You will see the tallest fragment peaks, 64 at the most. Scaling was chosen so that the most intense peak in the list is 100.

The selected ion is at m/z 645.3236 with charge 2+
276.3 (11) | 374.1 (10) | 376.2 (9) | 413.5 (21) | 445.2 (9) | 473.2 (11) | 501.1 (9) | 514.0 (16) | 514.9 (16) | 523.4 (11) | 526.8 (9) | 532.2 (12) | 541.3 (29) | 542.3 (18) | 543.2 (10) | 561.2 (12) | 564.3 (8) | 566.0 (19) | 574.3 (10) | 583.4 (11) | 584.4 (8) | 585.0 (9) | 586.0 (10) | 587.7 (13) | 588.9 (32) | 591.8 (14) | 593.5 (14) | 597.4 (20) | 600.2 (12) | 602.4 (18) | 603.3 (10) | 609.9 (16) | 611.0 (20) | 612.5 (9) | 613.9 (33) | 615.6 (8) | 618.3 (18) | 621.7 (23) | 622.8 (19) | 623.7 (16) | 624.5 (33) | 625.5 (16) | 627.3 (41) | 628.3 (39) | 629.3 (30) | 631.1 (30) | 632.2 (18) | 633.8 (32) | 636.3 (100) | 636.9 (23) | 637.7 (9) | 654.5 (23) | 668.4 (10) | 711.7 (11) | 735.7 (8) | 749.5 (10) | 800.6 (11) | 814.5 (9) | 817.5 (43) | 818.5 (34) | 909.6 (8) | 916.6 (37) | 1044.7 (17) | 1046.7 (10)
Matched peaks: 276.3 -> y2 +TR; 413.5 -> y3 +H; 541.3 -> y4 +Q; 654.5 -> y5 +I; 817.5 -> y6 +Y; 916.6 -> y7 +V; 1044.7 -> y8 +Q; 609.9 -> y9++ +C(pam); 374.1 -> b3 +AC(pam)Q; 473.2 -> b4 +V; 749.5 -> b6 +YI; 618.3 -> b5-H2O; 445.2 -> a4
Leading candidate: AC(pam)QVYIQHTR
Est. probability: 70%
Neutral mass: 1288.633 Da

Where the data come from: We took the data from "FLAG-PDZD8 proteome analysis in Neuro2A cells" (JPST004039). The sample under study is from Mus musculus. Proteins were digested with trypsin. The experiment used LTQ Orbitrap as its mass spectrometer. The fragment scans are low resolution (about ±0.5 m/z).